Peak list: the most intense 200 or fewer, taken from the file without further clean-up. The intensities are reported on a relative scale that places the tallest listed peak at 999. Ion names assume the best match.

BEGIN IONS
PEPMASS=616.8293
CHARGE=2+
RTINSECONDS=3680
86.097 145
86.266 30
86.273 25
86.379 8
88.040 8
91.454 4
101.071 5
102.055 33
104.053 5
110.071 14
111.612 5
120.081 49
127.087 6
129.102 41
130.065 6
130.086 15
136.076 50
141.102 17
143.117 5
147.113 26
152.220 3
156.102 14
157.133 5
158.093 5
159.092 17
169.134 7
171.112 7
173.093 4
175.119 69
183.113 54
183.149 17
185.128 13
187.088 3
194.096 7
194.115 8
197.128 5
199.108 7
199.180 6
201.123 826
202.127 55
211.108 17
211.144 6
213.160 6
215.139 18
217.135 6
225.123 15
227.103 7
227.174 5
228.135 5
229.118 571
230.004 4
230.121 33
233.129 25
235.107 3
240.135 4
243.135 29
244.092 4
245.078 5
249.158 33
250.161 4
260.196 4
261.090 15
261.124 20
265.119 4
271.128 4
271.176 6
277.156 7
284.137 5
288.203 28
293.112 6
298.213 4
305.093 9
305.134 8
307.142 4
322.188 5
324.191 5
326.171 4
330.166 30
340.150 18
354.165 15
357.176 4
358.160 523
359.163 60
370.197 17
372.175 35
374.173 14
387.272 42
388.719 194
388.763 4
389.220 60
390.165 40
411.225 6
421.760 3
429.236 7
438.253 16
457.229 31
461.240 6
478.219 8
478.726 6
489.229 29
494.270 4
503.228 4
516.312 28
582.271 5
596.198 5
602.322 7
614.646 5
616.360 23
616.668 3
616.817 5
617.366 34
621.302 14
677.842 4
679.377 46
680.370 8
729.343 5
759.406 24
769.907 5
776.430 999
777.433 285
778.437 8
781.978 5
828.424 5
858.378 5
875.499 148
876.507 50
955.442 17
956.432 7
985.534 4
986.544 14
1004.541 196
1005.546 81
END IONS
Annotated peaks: 86.097 (immonium L/I), 88.040 (a1+), 102.055 (immonium E), 136.076 (immonium Y), 158.093 (y1-NH3+), 169.134 (internal VP-CO), 175.119 (y1+), 197.128 (internal VP), 201.123 (a2+), 202.127 (a2+ M+1), 211.108 (b2-H2O+), 213.160 (internal VL), 215.139 (internal IE-CO), 225.123 (internal IE-H2O), 229.118 (b2+), 230.121 (b2+ M+1), 233.129 (internal PY-CO), 243.135 (internal IE), 261.124 (internal PY), 265.119 (internal YE-CO), 271.176 (y2-NH3+), 288.203 (y2+), 293.112 (internal YE), 326.171 (internal EVP), 330.166 (a3+), 340.150 (b3-H2O+), 358.160 (b3+), 359.163 (b3+ M+1), 387.272 (y3+), 388.719 (y6++), 389.220 (y6++ M+1), 390.165 (internal PYE), 429.236 (a4+), 438.253 (y7++), 457.229 (b4+), 516.312 (y4+), 602.322 (internal PYEVL), 679.377 (y5+), 759.406 (y6-NH3+), 776.430 (y6+), 777.433 (y6+ M+1), 778.437 (y6+ M+2), 875.499 (y7+), 876.507 (y7+ M+1), 1004.541 (y8+), 1005.546 (y8+ M+1)
Putative peptide: DIEVPYEVLR
Estimated confidence: 0.99
Chemical formula: C56H89N13O18
Calculated mass: 1231.6449 Da
Precursor error: -0.7 ppm
Intensity explained: 84%
Cleavages seen: 8 of 9

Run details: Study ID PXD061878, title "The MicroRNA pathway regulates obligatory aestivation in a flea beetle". Sample from Psylliodes chrysocephalus. The sample: material: whole body, adult females (pool of 4). The digest was prepared with trypsin. Fragmentation was carried out by HCD, with Q Exactive as the instrument.